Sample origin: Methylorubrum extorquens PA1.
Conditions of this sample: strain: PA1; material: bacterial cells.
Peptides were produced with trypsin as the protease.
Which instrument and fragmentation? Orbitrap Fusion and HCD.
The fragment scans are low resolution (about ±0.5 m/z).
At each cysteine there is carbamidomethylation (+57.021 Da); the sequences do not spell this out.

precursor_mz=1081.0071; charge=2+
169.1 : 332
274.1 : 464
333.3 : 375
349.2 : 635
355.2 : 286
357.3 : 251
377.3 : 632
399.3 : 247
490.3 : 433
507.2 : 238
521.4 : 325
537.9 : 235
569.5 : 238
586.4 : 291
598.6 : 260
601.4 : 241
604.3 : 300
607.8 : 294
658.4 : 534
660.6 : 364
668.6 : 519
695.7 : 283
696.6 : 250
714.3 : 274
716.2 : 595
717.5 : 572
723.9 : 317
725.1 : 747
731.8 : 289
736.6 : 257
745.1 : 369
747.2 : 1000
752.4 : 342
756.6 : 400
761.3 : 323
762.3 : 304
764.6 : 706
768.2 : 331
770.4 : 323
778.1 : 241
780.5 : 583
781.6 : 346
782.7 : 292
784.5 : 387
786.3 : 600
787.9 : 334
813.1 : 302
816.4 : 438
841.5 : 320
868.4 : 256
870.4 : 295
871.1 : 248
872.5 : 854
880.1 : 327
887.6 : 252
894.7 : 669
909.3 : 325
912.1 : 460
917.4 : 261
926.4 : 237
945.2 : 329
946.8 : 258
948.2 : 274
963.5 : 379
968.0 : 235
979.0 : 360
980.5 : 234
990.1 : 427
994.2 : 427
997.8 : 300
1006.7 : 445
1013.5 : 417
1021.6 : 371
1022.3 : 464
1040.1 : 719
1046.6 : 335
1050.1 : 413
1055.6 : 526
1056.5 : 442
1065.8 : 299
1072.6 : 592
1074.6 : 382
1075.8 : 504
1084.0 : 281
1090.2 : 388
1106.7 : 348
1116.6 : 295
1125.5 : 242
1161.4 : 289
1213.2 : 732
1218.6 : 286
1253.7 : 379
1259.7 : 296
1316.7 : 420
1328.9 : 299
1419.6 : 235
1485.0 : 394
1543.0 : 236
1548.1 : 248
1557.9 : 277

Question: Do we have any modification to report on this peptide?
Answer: Yes, this peptide has cyclisation to pyroglutamate on the N-terminus.

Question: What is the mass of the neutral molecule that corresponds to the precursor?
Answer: 2160.000 Da, the result of (m/z minus 1.00728) times 2.

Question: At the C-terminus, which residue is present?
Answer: R, that is, arginine.

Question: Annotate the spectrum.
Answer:
274.1: y2
601.4: y5
658.4: y6
786.3: y7
1055.6: y10
1259.7: y12
1557.9: y15
377.3: b4
490.3: b5
604.3: b6
717.5: b7
1106.7: b11
948.2: y19-H2O^2
586.4: b6-H2O
1056.5: y10 M+1

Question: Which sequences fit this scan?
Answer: [Gln->pyro-Glu]-QHGAINLGQGFPDGQGPDDVR
Match confidence: confident
Lower-ranked matches: none close

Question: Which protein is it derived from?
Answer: 8-amino-7-oxononanoate synthase (KEC54_14255, A0AAX3W8N9), residues 34 to 54 (shared; other genes: 2).

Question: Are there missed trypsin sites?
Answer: Zero.

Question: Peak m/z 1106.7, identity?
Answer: m/z 1106.7 is assigned as b11, that is, the first 11 residues (QHGAINLGQGF), charge 1+.